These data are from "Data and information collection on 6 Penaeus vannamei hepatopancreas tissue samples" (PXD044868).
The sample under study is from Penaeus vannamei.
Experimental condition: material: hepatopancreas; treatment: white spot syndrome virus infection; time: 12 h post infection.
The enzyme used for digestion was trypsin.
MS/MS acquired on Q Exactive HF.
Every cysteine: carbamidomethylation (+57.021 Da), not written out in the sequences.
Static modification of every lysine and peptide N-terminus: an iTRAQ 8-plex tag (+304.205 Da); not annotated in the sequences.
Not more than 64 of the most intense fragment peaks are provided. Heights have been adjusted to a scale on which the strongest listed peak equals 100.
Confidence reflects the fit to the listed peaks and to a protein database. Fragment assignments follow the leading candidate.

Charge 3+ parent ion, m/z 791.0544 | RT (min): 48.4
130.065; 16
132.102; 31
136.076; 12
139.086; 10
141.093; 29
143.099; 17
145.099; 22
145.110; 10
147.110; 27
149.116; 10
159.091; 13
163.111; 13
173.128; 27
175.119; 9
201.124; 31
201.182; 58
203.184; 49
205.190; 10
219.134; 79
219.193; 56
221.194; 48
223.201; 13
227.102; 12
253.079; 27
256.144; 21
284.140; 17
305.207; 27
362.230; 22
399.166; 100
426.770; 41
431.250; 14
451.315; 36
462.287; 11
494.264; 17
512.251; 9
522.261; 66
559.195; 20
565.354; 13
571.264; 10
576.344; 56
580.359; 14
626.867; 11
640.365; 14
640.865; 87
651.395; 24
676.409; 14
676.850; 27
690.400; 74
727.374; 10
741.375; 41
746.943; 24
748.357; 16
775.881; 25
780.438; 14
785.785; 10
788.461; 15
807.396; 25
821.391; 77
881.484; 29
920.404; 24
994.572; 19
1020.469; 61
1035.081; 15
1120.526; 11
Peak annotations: 132.102 is y1; 159.091 is W immonium; 201.124 is y2-H2O; 219.134 is y2; 362.230 is b1; 399.166 is internal PWD; 494.264 is a2; 512.251 is internal PWDI; 522.261 is b2; 559.195 is internal CPWD; 676.850 is b7(2+); 741.375 is b8(2+); 748.357 is b4; 821.391 is b9(2+); 920.404 is b6; 1020.469 is b12(2+); 1120.526 is b14(2+)
Peptide: GCPEGDKECPWDISL, 0.99
Modifications: only the fixed ones
Formula: C88[13C]14H159N25[15N]2O33S2
Monoisotopic mass: 2370.1445 Da
Share of listed intensity explained: 36%
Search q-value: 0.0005
From protein: Collagen alpha-1(XVI) chain (C7M84_023330, A0A3R7PV40)
Location: 304-318
Protein's organism: Penaeus vannamei
Neutral mass: 2370.141 Da